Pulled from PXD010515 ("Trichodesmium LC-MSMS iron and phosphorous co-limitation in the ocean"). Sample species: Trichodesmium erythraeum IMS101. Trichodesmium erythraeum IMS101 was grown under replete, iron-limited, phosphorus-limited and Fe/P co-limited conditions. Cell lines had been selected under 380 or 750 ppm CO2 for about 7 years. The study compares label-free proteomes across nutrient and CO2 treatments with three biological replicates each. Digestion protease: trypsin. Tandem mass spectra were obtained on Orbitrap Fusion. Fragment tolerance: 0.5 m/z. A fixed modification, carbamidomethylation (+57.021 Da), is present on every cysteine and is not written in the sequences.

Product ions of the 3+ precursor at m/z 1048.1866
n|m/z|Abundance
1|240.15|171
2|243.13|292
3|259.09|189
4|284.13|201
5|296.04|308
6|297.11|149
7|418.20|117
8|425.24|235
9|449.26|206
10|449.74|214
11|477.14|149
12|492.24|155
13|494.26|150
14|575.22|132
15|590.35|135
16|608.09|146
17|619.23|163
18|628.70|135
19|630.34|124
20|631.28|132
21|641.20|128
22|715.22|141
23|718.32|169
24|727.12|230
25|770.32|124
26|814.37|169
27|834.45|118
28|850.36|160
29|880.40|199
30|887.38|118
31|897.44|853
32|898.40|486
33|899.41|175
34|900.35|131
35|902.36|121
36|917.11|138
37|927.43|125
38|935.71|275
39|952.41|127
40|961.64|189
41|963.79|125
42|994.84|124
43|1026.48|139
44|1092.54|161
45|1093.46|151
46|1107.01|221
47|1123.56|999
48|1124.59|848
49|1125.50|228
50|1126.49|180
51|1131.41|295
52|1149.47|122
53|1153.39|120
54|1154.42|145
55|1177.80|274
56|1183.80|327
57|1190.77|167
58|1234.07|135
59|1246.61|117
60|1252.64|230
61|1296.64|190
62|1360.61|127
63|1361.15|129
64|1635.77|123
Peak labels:
y(7) 630.34
y(10) +PGL 897.44
y(10)^2+ 449.26
y(11) +E 1026.48
y(12) +P 1123.56
y(13) +E 1252.64
y(19)^2+ 994.84
b(3) +[Gln->pyro-Glu]-QAL 296.04
b(4) +E 425.24
b(6) +ES 641.20
b(16)^3+ 631.28
y(10)-NH3 880.40
y(18)-H2O^2+ 917.11
y(10) isotope 898.40
y(12) isotope 1124.59
Peptide call: [Gln->pyro-Glu]-QALEESCLQLHDLIEKEPEPGLGNGGLGR
Estimated confidence: 0.90
Molecular formula: C134H216N38O47S
Error: -0.7 ppm
Intensity explained: 39%
Backbone bonds with an ion: 9 of 28
Protein's organism: Trichodesmium erythraeum
Measured neutral mass: 3141.538 Da
Residues the ladder does not order: Q1-L3, E5-S6, C7-L10, H11-K16, P20-L22, G23-R29